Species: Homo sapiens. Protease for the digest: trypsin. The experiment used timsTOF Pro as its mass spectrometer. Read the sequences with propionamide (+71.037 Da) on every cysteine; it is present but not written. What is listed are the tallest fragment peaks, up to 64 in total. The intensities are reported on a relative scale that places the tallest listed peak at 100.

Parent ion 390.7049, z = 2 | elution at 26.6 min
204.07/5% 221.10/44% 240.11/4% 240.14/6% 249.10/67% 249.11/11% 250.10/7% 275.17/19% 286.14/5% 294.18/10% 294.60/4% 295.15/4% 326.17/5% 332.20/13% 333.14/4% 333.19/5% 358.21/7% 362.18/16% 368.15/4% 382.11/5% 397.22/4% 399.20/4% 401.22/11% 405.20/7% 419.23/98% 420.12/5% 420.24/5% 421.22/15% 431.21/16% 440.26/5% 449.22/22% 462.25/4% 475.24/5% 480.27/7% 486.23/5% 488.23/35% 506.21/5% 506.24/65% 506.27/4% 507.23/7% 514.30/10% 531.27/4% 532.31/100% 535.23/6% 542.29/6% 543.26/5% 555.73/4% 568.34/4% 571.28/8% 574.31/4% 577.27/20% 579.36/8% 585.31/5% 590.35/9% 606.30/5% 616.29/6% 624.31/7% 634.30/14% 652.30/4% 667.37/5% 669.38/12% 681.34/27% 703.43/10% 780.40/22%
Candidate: [Gln->pyro-Glu]-QHISQGK
Probability correct: 0.98
Modifications: cyclisation to pyroglutamate on the N-terminus
Formula: C33H53N11O11
Theoretical neutral mass: 779.3926 Da
Share of listed intensity explained: 54%
Backbone bonds with an ion: 5 of 6
Matched peaks: y5 at 532.31, y4 at 419.23, b2 at 249.10, a2 at 221.10, prec at 780.40, b4 at 449.22, b5 at 577.27, b4-H2O at 431.21, b3 at 362.18, a4 at 421.22, b6 at 634.30, y3 at 332.20, y4-H2O at 401.22, y5-H2O at 514.30, b6-H2O at 616.29